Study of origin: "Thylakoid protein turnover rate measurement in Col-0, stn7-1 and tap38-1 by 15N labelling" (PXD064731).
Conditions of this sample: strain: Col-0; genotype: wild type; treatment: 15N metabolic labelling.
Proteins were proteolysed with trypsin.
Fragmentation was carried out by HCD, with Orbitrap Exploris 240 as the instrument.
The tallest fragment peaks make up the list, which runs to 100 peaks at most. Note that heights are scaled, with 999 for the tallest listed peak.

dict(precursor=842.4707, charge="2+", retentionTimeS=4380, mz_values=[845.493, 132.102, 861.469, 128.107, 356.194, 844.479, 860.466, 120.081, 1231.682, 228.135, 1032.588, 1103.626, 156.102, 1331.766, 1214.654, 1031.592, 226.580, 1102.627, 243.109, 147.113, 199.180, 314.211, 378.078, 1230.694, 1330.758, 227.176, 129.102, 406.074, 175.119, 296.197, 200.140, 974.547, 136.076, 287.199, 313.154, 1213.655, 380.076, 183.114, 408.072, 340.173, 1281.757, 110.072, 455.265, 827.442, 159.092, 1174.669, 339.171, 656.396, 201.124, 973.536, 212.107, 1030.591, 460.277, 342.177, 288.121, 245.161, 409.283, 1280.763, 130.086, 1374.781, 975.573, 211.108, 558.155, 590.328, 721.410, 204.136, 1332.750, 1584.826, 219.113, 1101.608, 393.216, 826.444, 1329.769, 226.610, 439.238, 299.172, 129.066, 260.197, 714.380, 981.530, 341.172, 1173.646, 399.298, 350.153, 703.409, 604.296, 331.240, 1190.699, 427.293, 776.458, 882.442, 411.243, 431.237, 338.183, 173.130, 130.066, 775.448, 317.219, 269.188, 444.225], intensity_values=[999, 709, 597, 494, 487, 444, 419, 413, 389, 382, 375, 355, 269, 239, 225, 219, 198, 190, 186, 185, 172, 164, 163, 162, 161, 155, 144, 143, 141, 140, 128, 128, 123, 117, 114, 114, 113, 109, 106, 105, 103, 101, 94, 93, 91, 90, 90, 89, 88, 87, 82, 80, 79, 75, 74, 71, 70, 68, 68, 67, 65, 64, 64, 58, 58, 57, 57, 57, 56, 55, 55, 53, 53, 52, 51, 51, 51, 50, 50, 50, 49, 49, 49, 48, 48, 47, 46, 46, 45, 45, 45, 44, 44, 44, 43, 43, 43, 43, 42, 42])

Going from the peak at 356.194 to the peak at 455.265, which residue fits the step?
Taking the difference yields 99.071, in agreement with valine (V), residue mass 99.068.

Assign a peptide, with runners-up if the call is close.
LNQVQAGLSALEEALK (0.99)

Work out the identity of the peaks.
* 147.113 = y1 +K
* 260.197 = y2 +L
* 331.240 = y3 +A
* 460.277 = y4 +E
* 860.466 = y8
* 1030.591 = y10 +GL
* 1101.608 = y11 +A
* 228.135 = b2 +LN
* 356.194 = b3 +Q
* 455.265 = b4 +V
* 129.102 = y1-H2O
* 130.086 = y1-NH3
* 314.211 = y3-NH3
* 211.108 = b2-NH3
* 338.183 = b3-H2O
* 339.171 = b3-NH3
* 200.140 = a2

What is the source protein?
Protein MET1, chloroplastic (MET1, Q94BS2), residues 267 to 282 (shared; other genes: 1).